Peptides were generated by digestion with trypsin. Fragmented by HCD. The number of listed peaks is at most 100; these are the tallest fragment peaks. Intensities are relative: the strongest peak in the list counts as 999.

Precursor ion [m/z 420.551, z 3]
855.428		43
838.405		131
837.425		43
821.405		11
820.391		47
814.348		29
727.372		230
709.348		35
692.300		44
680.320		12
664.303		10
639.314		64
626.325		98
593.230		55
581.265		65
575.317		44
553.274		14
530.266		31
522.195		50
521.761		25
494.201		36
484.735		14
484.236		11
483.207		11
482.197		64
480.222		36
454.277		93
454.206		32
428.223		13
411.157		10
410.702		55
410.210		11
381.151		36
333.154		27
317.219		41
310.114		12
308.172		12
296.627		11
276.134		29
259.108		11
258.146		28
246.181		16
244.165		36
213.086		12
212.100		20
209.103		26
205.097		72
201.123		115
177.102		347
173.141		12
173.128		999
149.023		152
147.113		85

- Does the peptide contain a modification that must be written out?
  The answer is no.

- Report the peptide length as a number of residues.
  Peptide length = 12 residues.

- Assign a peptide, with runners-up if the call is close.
  #1 SLGFQTGDHAVK (firm)

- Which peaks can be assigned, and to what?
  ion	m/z
y1+	147.113
a2+	173.128
GF-CO internal	177.102
b2+	201.123
GF internal	205.097
HA internal	209.103
y2+	246.181
b3+	258.146
FQ internal	276.134
HAV internal	308.172
GDH internal	310.114
y3+	317.219
GFQ internal	333.154
GDHA internal	381.151
y8++	428.223
y4+	454.277
y10++	530.266
y6+	626.325
y7+	727.372
y8-H2O+	837.425
y8-NH3+	838.405
y8+	855.428

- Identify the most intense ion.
  The ion observed at m/z 173.128 is a2+. It represents the first 2 residues (SL), charge 1+, minus CO.